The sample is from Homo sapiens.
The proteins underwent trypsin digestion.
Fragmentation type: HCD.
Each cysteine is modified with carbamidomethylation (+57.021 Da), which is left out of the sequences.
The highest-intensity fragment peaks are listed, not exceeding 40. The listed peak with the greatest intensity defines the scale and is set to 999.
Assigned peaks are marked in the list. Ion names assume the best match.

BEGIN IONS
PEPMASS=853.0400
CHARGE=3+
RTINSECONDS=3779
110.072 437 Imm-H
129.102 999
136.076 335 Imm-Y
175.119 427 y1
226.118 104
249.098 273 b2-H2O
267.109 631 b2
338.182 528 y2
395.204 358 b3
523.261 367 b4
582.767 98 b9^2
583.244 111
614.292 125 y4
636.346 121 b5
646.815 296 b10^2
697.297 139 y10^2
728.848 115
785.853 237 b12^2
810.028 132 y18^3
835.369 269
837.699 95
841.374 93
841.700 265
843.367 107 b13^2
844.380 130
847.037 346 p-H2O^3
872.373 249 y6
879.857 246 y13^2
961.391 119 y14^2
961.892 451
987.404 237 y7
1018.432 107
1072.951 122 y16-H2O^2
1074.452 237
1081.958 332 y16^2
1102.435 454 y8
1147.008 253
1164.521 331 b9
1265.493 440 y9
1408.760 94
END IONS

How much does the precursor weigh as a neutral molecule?
Applying (m/z − 1.00728) × 3 yields 2556.098 Da.

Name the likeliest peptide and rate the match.
[+42.0106]-SHKQIYYSDKYDDEEFEYR (99%)